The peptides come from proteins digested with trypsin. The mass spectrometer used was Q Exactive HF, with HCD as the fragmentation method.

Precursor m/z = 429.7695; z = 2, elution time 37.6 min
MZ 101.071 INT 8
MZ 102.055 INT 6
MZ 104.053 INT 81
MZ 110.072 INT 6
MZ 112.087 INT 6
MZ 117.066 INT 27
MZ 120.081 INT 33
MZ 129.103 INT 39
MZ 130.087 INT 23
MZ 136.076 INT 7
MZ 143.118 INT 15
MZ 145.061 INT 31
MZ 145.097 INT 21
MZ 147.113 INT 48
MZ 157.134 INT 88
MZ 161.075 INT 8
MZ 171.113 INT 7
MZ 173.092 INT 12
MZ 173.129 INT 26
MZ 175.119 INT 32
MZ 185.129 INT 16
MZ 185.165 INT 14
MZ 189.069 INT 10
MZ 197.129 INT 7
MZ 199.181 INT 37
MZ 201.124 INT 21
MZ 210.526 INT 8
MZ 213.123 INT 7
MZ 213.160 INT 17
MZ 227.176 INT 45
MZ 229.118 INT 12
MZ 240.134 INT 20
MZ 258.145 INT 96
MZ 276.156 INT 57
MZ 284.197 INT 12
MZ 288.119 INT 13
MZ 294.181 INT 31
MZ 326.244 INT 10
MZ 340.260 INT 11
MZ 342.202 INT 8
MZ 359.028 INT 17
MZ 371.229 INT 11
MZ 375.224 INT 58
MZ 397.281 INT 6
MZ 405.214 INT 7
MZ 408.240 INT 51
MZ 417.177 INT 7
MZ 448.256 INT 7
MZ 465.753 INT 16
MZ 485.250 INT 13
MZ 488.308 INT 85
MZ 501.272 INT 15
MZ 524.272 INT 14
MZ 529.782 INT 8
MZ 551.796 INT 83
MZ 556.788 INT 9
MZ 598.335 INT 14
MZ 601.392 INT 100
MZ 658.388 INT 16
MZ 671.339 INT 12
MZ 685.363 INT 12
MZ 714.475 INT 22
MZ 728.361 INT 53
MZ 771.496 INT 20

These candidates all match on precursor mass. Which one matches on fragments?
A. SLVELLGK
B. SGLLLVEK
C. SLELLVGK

Best fit: B
For the b and y ions, the match counts are 3 for A, 10 for B and 3 for C.

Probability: 0.99
Peak assignments: imm E at 102.055, a(2) at 117.066, y(1)-18 at 129.103, y(1)-17 at 130.087, b(2) at 145.061, y(1) at 147.113, b(3)-18 at 240.134, b(3) at 258.145, y(2) at 276.156, GLL internal at 284.197, LLV internal at 326.244, LLL internal at 340.260, LVE internal at 342.202, b(4) at 371.229, y(3) at 375.224, GLLL internal at 397.281, y(4) at 488.308, y(5) at 601.392, y(6) at 714.475, y(7) at 771.496